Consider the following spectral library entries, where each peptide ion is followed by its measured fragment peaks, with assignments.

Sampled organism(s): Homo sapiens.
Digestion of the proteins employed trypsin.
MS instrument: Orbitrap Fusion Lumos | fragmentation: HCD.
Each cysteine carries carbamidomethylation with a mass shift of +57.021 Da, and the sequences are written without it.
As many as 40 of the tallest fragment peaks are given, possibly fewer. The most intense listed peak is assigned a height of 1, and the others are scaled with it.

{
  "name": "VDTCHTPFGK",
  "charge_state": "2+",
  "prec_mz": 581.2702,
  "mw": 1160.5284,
  "data": {"129.1027": [1.000, "y1-H2O"],"110.0717": [0.662, "imm. H"],"175.1195": 0.583,"147.1132": [0.494, "y1"],"120.0811": [0.389, "imm. F"],"542.3094": 0.362,"136.0761": 0.329,"130.0867": [0.285, "y1-NH3"],"553.3135": 0.279,"630.3406": 0.266,"204.1339": [0.263, "y2"],"629.3378": 0.250,"448.2574": [0.243, "y4"],"178.3096": 0.210,"282.1192": 0.193,"272.0716": 0.179,"872.4666": 0.177,"563.2951": 0.176,"572.2847": 0.174,"215.1403": 0.168,"880.4839": 0.165,"129.0654": 0.161,"167.0921": 0.157,"475.6996": 0.155,"169.0962": 0.147,"197.1273": 0.137,"572.7735": 0.132,"468.2179": 0.131,"141.1014": 0.130,"573.3036": 0.129,"338.1826": 0.126,"743.4150": 0.126,"133.0422": [0.123, "imm. C(cam)"],"173.1278": 0.120,"531.7341": [0.120, "y9^2"],"215.1018": [0.119, "b2"],"201.1223": 0.118,"686.3547": [0.118, "y6"],"159.0755": 0.116,"210.0236": 0.115}
}
How sure: confident, 99%

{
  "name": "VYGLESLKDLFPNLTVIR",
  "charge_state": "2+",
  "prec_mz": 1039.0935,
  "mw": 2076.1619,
  "data": {"812.5038": [1.000, "y7"],"1187.6860": [0.759, "y10"],"1315.7827": [0.564, "y11"],"959.5735": [0.546, "y8"],"320.1618": [0.499, "b3"],"1072.6576": [0.410, "y9"],"1515.9020": [0.235, "y13"],"908.0289": [0.232, "y16^2"],"1005.5327": [0.218, "b9"],"1030.5909": [0.202, "precursor-NH3^2"],"235.1450": [0.173, "a2"],"175.1197": [0.171, "y1"],"405.2514": [0.168, "a4"],"1118.6166": [0.162, "b10"],"463.2204": [0.160, "internal YGLE"],"1428.8668": [0.159, "y12"],"989.5616": [0.159, "y17^2"],"1030.0913": [0.146, "precursor-H2O^2"],"1265.6862": [0.146, "b11"],"263.1400": [0.132, "b2"],"1644.9421": [0.126, "y14"],"502.2680": 0.115,"488.3219": [0.111, "y4"],"631.3107": [0.104, "b6-H2O"],"129.1030": 0.102,"433.2470": [0.101, "b4"],"562.2903": [0.099, "b5"],"136.0764": [0.094, "imm. Y"],"744.3978": [0.089, "b7-H2O"],"822.9750": [0.085, "y14^2"],"762.4081": [0.085, "b7"],"758.4529": [0.083, "y13^2"],"658.3936": [0.082, "y11^2"],"300.1569": [0.080, "internal GLE"],"649.3217": [0.079, "b6"],"288.2042": [0.069, "y2"],"534.2958": [0.068, "a5"],"387.2742": [0.065, "y3"],"715.4493": [0.063, "y6"],"334.1776": [0.062, "internal YGL"]}
}
How sure: confident, 99%

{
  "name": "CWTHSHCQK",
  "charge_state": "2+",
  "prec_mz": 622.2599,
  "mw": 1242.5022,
  "data": {"232.1406": 1.000,"178.3067": 0.680,"319.1223": [0.377, "a2"],"897.4093": [0.275, "y7"],"613.7544": [0.262, "precursor-NH3^2"],"613.2560": [0.226, "precursor-H2O^2"],"558.2611": 0.215,"659.2936": [0.203, "y5"],"796.3484": [0.167, "y6"],"129.1020": [0.163, "y1-H2O"],"347.1203": [0.143, "b2"],"448.1674": [0.140, "b3"],"435.2065": [0.138, "y3"],"147.1125": [0.133, "y1"],"347.1686": 0.126,"175.1193": 0.107,"569.2739": 0.101,"605.3151": 0.098,"110.0715": [0.090, "imm. H"],"542.2433": [0.089, "y8^2"],"265.9618": 0.089,"797.3352": 0.085,"604.2987": 0.079,"130.0856": [0.076, "y1-NH3"],"463.2129": 0.074,"204.1994": 0.066,"175.4562": 0.066,"219.0084": 0.064,"148.5764": 0.060,"111.5801": 0.047,"116.6230": 0.042,"129.0619": 0.042,"121.4128": 0.041}
}
How sure: confident, 99%